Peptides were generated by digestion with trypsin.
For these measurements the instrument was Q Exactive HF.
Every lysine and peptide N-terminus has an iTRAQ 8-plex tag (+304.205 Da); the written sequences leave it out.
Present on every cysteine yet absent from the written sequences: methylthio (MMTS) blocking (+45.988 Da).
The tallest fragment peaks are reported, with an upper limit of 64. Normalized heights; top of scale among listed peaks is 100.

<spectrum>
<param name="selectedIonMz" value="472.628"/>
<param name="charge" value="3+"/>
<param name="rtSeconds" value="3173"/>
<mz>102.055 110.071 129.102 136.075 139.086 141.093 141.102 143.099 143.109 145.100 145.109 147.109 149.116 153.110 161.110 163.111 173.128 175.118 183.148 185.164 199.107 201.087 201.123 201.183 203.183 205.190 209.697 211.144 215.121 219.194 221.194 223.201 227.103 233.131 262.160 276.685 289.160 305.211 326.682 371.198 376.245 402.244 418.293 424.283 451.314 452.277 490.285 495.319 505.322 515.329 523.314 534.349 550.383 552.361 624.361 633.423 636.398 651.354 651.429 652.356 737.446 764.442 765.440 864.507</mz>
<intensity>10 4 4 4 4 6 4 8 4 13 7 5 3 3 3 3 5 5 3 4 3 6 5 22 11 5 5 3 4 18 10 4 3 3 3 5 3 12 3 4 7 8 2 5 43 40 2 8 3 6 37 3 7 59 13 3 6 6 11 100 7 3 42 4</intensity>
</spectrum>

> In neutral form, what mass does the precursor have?
Mass (neutral) 1414.862 Da, computed as (m/z − 1.00728) × 3.

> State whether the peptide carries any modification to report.
The answer is no.

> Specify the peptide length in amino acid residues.
Peptide length = 7 residues.

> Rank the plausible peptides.
FAELVTK
Estimated confidence: confident

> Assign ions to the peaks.
ion	m/z
Imm-E	102.055
internal VT-CO	173.128
internal AE	201.087
internal VT	201.123
y2++	276.685
cleaved tag	305.211
a1	424.283
y1	451.314
b1	452.277
a2	495.319
b2	523.314
y2-H2O	534.349
y2	552.361
a3	624.361
y3-H2O	633.423
y3	651.429
b3	652.356
a4	737.446
b4	765.440
b5	864.507

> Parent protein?
Elongation factor 1-alpha (TEF1, Q03033), residues 360 to 366; it is shared, with other genes numbering 8.

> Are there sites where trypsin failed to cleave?
It has none.

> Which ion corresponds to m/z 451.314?
That peak, m/z 451.314, is y1: the last residue (K), charge 1+.